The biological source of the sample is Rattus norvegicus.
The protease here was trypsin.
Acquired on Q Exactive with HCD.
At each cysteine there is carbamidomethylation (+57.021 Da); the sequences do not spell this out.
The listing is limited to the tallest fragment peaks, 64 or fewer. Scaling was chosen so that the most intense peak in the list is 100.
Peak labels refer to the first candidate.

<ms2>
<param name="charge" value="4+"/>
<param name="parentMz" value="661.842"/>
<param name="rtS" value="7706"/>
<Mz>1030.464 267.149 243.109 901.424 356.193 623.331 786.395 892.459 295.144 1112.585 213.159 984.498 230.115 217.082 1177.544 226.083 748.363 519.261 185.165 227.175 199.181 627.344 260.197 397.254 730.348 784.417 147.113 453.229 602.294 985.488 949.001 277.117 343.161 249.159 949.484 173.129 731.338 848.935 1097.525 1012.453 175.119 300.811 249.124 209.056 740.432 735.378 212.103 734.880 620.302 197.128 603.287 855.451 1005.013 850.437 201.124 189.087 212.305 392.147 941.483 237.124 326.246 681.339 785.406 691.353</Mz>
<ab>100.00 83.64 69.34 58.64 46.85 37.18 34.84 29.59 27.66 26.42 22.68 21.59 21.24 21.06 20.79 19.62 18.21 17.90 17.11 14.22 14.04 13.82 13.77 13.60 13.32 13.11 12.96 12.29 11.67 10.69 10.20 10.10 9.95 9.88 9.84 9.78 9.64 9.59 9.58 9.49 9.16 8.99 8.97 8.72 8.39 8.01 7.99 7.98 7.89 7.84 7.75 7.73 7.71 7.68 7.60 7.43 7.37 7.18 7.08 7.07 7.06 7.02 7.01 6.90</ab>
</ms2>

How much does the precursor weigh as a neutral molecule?
First m/z − 1.00728, then × 4: 2643.339 Da.

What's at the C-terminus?
The residue is lysine (K).

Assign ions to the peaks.
y1: 147.113
y2: 260.197
y3: 397.254
y5: 627.344
y6: 740.432
y7: 855.451
y8: 984.498
y9: 1112.585
y12^2: 734.880
y13^2: 784.417
y14^2: 848.935
y15^2: 892.459
y16^2: 949.001
b2: 243.109
b3: 356.193
b4: 519.261
b5: 620.302
b6: 748.363
b2-NH3: 226.083
b5-H2O: 602.294
b5-NH3: 603.287
b6-H2O: 730.348
b6-NH3: 731.338
internal-VDQ: 343.161
y12^2 M+1: 735.378

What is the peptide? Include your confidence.
NQIYTQLSEVDQIKEDLTEHIK
ID confidence: confident, 99%

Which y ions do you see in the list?
y1, y2, y3, y5, y6, y7, y8, y9, y12, y13, y14, y15 and y16.

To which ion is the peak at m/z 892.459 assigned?
Assignment for m/z 892.459: y15^2, i.e. the last 15 residues (SEVDQIKEDLTEHIK), charge 2+.